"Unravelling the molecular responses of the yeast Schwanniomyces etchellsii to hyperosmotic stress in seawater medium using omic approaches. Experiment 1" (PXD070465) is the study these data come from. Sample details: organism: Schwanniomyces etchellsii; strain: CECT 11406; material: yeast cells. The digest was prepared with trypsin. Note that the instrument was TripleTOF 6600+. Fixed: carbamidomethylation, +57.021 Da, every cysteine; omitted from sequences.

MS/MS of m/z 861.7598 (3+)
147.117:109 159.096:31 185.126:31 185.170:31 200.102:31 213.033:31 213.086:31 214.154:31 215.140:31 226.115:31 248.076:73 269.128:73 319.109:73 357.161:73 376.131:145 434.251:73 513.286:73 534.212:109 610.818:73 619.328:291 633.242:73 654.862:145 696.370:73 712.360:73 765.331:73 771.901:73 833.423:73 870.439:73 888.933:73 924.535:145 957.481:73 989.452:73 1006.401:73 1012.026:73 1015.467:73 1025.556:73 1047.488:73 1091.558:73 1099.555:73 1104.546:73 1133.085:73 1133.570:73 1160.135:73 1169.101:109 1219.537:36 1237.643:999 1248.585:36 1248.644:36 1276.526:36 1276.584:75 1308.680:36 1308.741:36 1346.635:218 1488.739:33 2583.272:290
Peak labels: [(213.09, "internal-PD"), (319.11, "b3"), (376.13, "b4"), (434.25, "y8²⁺"), (513.29, "y10²⁺"), (610.82, "y12-NH3²⁺"), (619.33, "y12²⁺"), (633.24, "b6"), (654.86, "y13²⁺"), (696.37, "y14-H2O²⁺"), (924.54, "y9"), (989.45, "b9"), (1025.56, "y10"), (1047.49, "b21-NH3²⁺"), (1133.09, "y22²⁺"), (1237.64, "y12"), (1308.68, "y13"), (1346.64, "b13"), (2583.27, "precursor")]
What it could be: {"SCAGWADKIQGTAPDTGSGHLNIVK": 0.90}
Precursor mass error: +1.1 ppm
Backbone bonds with an ion: 9 of 24
Residues whose order the peaks leave open: S1-A3, W5-A6, D7-I9, Q10-T12, P14-D15, S18-K25